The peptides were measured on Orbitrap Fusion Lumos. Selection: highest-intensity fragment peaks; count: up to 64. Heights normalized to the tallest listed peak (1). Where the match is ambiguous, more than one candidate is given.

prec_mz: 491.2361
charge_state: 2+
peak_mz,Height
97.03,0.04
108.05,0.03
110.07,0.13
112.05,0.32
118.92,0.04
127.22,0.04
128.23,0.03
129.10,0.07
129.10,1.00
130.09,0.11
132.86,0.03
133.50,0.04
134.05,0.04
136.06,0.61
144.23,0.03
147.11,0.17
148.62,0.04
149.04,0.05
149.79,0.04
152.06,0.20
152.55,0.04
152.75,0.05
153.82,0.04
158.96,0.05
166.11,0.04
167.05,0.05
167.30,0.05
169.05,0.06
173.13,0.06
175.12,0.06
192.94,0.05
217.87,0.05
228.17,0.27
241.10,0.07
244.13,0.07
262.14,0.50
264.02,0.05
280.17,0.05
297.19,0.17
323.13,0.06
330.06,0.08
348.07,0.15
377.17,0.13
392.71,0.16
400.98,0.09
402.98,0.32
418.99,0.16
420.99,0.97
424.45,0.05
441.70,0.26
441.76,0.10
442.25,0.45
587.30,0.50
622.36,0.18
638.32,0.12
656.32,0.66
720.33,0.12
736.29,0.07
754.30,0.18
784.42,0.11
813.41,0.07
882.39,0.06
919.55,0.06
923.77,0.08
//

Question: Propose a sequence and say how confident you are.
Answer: VKS[Phospho]PLDDK, 0.99

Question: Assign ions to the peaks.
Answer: y1 147.11, y2 262.14, y3 377.17, y5 587.30, y6 754.30, y7^2+ 441.70, b2 228.17, b6 720.33, y1-H2O 129.10, y1-NH3 130.09, y2-H2O 244.13, y6-H3PO4 656.32, y6-H2O 736.29, y7-H3PO4 784.42, y7-H3PO4^2+ 392.71, b3-H3PO4 297.19, b6-H3PO4 622.36, prec-H3PO4^2+ 442.25